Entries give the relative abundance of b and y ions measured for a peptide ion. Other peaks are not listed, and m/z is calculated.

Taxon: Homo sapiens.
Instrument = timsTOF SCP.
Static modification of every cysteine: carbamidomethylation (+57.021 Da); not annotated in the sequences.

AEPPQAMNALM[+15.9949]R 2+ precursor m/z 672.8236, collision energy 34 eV
395.193	999	b4
523.251	333	b5
594.288	888	b6
620.318	749	y5
725.329	500	b7
751.359	444	y6
822.396	742	y7
950.455	791	y8
1047.507	229	y9
1144.560	153	y10

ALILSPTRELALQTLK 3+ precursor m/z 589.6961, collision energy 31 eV
298.213	503	b3
411.297	487	b4
489.303	682	y4
635.380	73	y11(2+)
673.424	999	y6
678.896	869	y12(2+)
735.438	601	y13(2+)
791.980	699	y14(2+)
981.573	162	b9

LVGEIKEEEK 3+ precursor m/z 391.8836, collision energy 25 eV
276.155	210	y2
331.671	664	y5(2+)
388.213	864	y6(2+)
399.224	410	b4
405.198	345	y3
452.735	609	y7(2+)
481.245	999	y8(2+)
514.269	345	b9(2+)
530.780	420	y9(2+)
534.241	370	y4
662.336	420	y5
775.420	300	y6
904.462	485	y7
961.484	355	y8

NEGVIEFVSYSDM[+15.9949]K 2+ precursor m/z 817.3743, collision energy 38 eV
294.148	930	y2
301.114	999	b3
400.183	872	b4
409.175	607	y3
496.207	793	y4
513.267	725	b5
642.309	989	b6
746.303	627	y6
789.378	353	b7
992.439	431	y8
1234.566	598	y10